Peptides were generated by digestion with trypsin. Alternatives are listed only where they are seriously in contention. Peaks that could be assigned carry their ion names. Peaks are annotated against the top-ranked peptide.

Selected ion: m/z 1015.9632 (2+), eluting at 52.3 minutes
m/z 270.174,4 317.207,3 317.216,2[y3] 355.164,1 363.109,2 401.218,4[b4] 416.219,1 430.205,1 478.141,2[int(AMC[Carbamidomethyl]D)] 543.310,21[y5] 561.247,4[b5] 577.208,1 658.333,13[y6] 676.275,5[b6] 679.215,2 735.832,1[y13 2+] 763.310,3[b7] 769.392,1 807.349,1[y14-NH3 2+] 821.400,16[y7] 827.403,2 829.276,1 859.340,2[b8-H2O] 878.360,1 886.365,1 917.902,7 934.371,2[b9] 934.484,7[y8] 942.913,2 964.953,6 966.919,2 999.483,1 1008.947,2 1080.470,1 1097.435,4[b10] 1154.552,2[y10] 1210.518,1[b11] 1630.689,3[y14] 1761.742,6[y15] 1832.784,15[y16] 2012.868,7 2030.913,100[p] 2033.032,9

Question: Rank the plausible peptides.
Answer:
1. VVAMC[Carbamidomethyl]DSNGYIYDPEGIK (prob. 0.99)

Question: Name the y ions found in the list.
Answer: y3, y5, y6, y7, y8, y10, y13, y14, y15 and y16.

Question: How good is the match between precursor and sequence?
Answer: -0.3 ppm, based on a calculated m/z of 1015.9635.

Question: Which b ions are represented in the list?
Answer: b4, b5, b6, b7, b9, b10 and b11.

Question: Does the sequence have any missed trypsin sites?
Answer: None present.